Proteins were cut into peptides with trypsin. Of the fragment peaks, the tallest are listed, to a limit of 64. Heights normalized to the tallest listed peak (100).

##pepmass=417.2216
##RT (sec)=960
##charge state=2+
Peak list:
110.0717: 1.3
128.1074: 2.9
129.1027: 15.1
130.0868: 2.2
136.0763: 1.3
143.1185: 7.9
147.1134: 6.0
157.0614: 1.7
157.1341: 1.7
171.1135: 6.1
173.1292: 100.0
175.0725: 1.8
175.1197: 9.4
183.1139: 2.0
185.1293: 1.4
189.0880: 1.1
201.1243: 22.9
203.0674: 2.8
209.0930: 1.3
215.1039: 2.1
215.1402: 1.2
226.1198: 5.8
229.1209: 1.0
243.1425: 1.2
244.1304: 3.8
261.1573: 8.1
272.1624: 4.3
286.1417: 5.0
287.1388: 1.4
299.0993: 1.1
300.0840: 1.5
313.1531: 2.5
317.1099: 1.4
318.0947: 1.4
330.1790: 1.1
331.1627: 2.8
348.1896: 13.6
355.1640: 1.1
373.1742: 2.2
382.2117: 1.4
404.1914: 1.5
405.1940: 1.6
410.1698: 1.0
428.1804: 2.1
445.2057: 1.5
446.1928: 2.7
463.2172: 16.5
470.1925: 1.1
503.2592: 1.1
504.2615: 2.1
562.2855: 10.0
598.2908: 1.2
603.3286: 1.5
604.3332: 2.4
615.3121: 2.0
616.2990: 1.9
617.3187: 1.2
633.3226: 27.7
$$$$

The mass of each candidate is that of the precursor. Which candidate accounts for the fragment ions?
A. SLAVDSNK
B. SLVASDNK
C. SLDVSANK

A, i.e. SLAVDSNK.

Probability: 99%
Assignments: 129.1027 is y1-18 | 130.0868 is y1-17 | 143.1185 is internal AV-28 | 147.1134 is y1 | 157.1341 is internal LA-28 | 171.1135 is internal AV | 173.1292 is a2 | 175.0725 is internal DS-28 | 183.1139 is b2-18 | 185.1293 is internal LA | 201.1243 is b2 | 203.0674 is internal DS | 215.1039 is internal VD | 244.1304 is y2-17 | 261.1573 is y2 | 272.1624 is b3 | 286.1417 is internal AVD | 299.0993 is internal DSN-18 | 317.1099 is internal DSN | 330.1790 is y3-18 | 331.1627 is y3-17 | 348.1896 is y3 | 373.1742 is internal AVDS | 445.2057 is y4-18 | 446.1928 is y4-17 | 463.2172 is y4 | 562.2855 is y5 | 615.3121 is y6-18 | 616.2990 is y6-17 | 633.3226 is y6